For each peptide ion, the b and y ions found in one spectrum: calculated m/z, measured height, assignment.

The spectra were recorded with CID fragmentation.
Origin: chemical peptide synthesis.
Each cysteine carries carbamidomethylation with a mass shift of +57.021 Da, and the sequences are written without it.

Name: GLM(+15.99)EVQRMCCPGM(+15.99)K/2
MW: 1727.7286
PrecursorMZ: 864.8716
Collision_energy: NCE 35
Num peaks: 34
294.148 9 y(2)
318.148 3 b(3)
351.170 4 y(3)
447.191 23 b(4)
448.222 56 y(4)
450.166 3 y(7)++
481.233 2 b(8)++
528.216 2 y(8)++
546.259 25 b(5)
561.249 4 b(9)++
592.246 14 y(9)++
608.253 28 y(5)
641.264 18 b(10)++
641.780 18 y(10)++
674.318 11 b(6)
689.790 12 b(11)++
706.301 11 y(11)++
718.301 62 b(12)++
768.284 60 y(6)
779.819 15 y(12)++
791.819 63 b(13)++
830.419 43 b(7)
836.361 24 y(13)++
899.324 14 y(7)
961.459 24 b(8)
1055.425 24 y(8)
1121.490 29 b(9)
1183.484 28 y(9)
1281.521 100 b(10)
1282.552 39 y(10)
1378.573 4 b(11)
1411.595 5 y(11)
1435.595 8 b(12)
1582.630 9 b(13)

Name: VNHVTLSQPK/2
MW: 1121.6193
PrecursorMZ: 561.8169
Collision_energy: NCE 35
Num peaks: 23
214.119 2 b(2)
244.166 12 y(2)
276.150 1 b(5)++
337.198 1 y(6)++
351.178 27 b(3)
372.224 3 y(3)
376.208 1 b(7)++
440.238 1 b(8)++
450.246 20 b(4)
455.261 100 y(8)++
459.256 10 y(4)
488.764 1 b(9)++
512.283 22 y(9)++
551.294 3 b(5)
572.340 8 y(5)
664.378 6 b(6)
673.388 71 y(6)
751.410 3 b(7)
772.456 37 y(7)
879.468 8 b(8)
909.515 11 y(8)
976.521 1 b(9)
1023.558 1 y(9)

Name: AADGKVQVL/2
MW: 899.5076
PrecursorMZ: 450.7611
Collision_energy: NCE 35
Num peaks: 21
132.102 4 y(1)
143.081 16 b(2)
222.116 1 b(5)++
231.170 9 y(2)
258.108 2 b(3)
315.130 1 b(4)
322.211 1 y(6)++
335.680 4 b(7)++
359.229 2 y(3)
379.724 33 y(7)++
385.214 39 b(8)++
415.243 18 y(8)++
443.225 4 b(5)
458.297 1 y(4)
542.293 3 b(6)
586.392 3 y(5)
643.414 4 y(6)
670.352 16 b(7)
758.441 100 y(7)
769.420 28 b(8)
829.478 1 y(8)

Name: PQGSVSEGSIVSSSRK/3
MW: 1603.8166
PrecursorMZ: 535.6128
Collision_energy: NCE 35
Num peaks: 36
226.119 7 b(2)
239.143 1 y(4)++
282.659 4 y(5)++
283.140 4 b(3)
303.214 1 y(2)
332.193 6 y(6)++
370.172 1 b(4)
388.735 3 y(7)++
390.246 2 y(3)
432.251 2 y(8)++
460.762 5 y(9)++
469.241 2 b(5)
477.278 8 y(4)
525.283 2 y(10)++
556.273 2 b(6)
564.310 28 y(5)
568.799 7 y(11)++
618.333 4 y(12)++
661.849 5 y(13)++
663.378 21 y(6)
685.315 2 b(7)
690.360 100 y(14)++
729.863 4 b(15)++
742.337 1 b(8)
754.389 21 y(15)++
776.462 2 y(7)
829.369 5 b(9)
863.495 1 y(8)
920.516 2 y(9)
942.453 6 b(10)
1041.521 1 b(11)
1049.559 1 y(10)
1128.553 1 b(12)
1136.591 1 y(11)
1215.585 1 b(13)
1235.659 1 y(12)

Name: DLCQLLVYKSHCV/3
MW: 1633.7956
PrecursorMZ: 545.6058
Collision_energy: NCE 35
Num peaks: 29
208.092 1 y(3)++
229.118 7 b(2)
278.117 1 y(2)
315.655 1 y(5)++
389.149 3 b(3)
397.187 2 y(6)++
415.176 1 y(3)
446.721 6 y(7)++
502.208 2 y(4)
503.263 3 y(8)++
517.208 7 b(4)
559.805 6 y(9)++
567.305 1 b(9)++
610.821 1 b(10)++
623.834 17 y(10)++
630.292 2 b(5)
630.303 2 y(5)
679.350 1 b(11)++
703.850 100 y(11)++
743.376 7 b(6)
759.366 3 b(12)++
760.392 1 y(12)++
793.366 1 y(6)
842.444 1 b(7)
892.435 1 y(7)
1005.507 1 b(8)
1005.519 1 y(8)
1118.603 1 y(9)
1220.634 1 b(10)

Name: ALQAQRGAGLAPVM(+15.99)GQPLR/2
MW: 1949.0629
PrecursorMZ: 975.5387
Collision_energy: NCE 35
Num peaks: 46
288.203 1 y(2)
313.187 2 b(3)
384.224 3 b(4)
385.256 8 y(3)
427.236 1 b(9)++
483.778 3 b(10)++
512.283 3 b(5)
513.314 2 y(4)
519.296 1 b(11)++
549.310 3 y(10)++
567.823 7 b(12)++
570.336 9 y(5)
577.821 5 y(11)++
613.340 1 y(12)++
617.357 1 b(13)++
668.384 21 b(6)
717.371 4 y(6)
719.901 4 y(14)++
725.405 5 b(7)
783.930 5 y(15)++
796.442 12 b(8)
816.440 2 y(7)
819.449 8 y(16)++
831.941 4 b(17)++
853.464 9 b(9)
883.478 4 y(17)++
888.483 2 b(18)++
913.492 28 y(8)
940.020 8 y(18)++
966.548 100 b(10)
984.530 8 y(9)
1037.585 42 b(11)
1097.614 4 y(10)
1134.638 1 b(12)
1154.635 13 y(11)
1225.672 6 y(12)
1233.706 7 b(13)
1282.694 26 y(13)
1380.742 3 b(14)
1437.763 3 b(15)
1438.795 2 y(14)
1565.822 17 b(16)
1566.853 11 y(15)
1637.890 1 y(16)
1662.874 1 b(17)
1775.958 8 b(18)

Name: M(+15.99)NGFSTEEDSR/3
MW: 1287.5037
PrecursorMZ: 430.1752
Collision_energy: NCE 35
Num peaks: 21
175.119 4 y(1)
189.093 1 y(3)++
253.614 20 y(4)++
262.086 7 b(2)
262.151 7 y(2)
318.135 47 y(5)++
319.107 11 b(3)
368.659 15 y(6)++
377.178 46 y(3)
466.175 15 b(4)
485.709 4 y(8)++
506.221 100 y(4)
514.220 3 y(9)++
553.208 13 b(5)
571.241 6 y(10)++
635.263 16 y(5)
654.255 15 b(6)
736.311 1 y(6)
783.298 17 b(7)
823.343 1 y(7)
912.340 1 b(8)

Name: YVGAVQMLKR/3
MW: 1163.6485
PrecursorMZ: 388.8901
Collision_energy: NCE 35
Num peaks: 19
152.111 1 y(2)++
175.119 2 y(1)
208.653 1 y(3)++
263.139 12 b(2)
274.173 1 y(4)++
303.214 1 y(2)
320.160 1 b(3)
338.202 1 y(5)++
387.736 1 y(6)++
416.298 1 y(3)
423.255 1 y(7)++
451.766 100 y(8)++
490.266 1 b(5)
495.776 1 b(9)++
501.300 4 y(9)++
547.338 1 y(4)
618.325 1 b(6)
675.397 1 y(5)
862.449 1 b(8)

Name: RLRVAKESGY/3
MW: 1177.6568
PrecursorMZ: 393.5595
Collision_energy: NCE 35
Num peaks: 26
182.081 32 y(1)
213.650 6 b(3)++
239.103 11 y(2)
263.185 1 b(4)++
270.192 2 b(2)
292.140 1 y(5)++
298.703 3 b(5)++
326.135 2 y(3)
327.658 11 y(6)++
362.751 22 b(6)++
377.193 4 y(7)++
426.294 2 b(3)
427.272 15 b(7)++
455.177 1 y(4)
455.243 1 y(8)++
470.788 14 b(8)++
499.299 100 b(9)++
511.785 3 y(9)++
525.362 1 b(4)
583.272 2 y(5)
596.399 1 b(5)
654.309 2 y(6)
724.494 1 b(6)
753.378 1 y(7)
909.479 1 y(8)
940.569 1 b(8)

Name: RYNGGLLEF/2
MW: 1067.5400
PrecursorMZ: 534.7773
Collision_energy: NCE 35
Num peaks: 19
166.086 24 y(1)
274.632 1 b(5)++
295.129 20 y(2)
320.172 2 b(2)
331.174 1 b(6)++
387.716 26 b(7)++
408.213 12 y(3)
434.215 5 b(3)
452.238 100 b(8)++
491.236 2 b(4)
521.297 1 y(4)
548.258 4 b(5)
578.318 1 y(5)
635.340 3 y(6)
661.342 43 b(6)
749.383 1 y(7)
774.426 83 b(7)
903.468 95 b(8)
912.446 1 y(8)